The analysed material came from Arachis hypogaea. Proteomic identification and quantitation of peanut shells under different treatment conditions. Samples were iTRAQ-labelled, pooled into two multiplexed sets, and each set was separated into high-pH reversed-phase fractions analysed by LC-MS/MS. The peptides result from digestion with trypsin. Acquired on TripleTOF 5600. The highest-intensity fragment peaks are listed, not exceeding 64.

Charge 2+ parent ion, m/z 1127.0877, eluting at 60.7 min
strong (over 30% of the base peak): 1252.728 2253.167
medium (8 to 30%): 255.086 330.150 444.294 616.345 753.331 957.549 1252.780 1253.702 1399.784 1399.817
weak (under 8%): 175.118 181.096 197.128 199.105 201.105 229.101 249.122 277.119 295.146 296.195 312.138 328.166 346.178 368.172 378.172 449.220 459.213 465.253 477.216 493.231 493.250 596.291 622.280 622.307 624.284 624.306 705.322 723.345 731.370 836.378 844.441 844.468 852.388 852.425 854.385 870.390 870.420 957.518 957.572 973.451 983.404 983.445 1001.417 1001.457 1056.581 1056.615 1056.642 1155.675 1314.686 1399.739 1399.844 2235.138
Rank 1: MPTFFETFPVVLIDGDGIVR
Confidence in the match: 0.99
Alternative assignments: none
Calculated monoisotopic mass: 2252.1551 Da; Precursor mass error: +2.5 ppm; Explained intensity: 70%; Cleavages seen: 15 of 19; Observed mass: 2252.161 Da; Order not shown by the fragments: M1-P2, G15-D16, G17-V19
Matched peaks: 175.118 (y1); 197.128 (internal PV); 201.105 (a2); 229.101 (b2); 249.122 (internal TF); 277.119 (internal FE); 295.146 (internal FF); 296.195 (internal PVV); 312.138 (b3-H2O); 328.166 (internal PTF-H2O); 330.150 (b3); 346.178 (internal PTF); 444.294 (y4); 449.220 (a4); 459.213 (b4-H2O); 477.216 (b4); 596.291 (a5); 616.345 (y6); 624.284 (b5); 731.370 (y7); 753.331 (b6); 836.378 (b7-H2O); 844.441 (y8); 854.385 (b7); 957.549 (y9); 973.451 (a8); 983.445 (b8-H2O); 1001.457 (b8); 1056.615 (y10); 1155.675 (y11); 1252.728 (y12); 1399.784 (y13); 2253.167 (parent)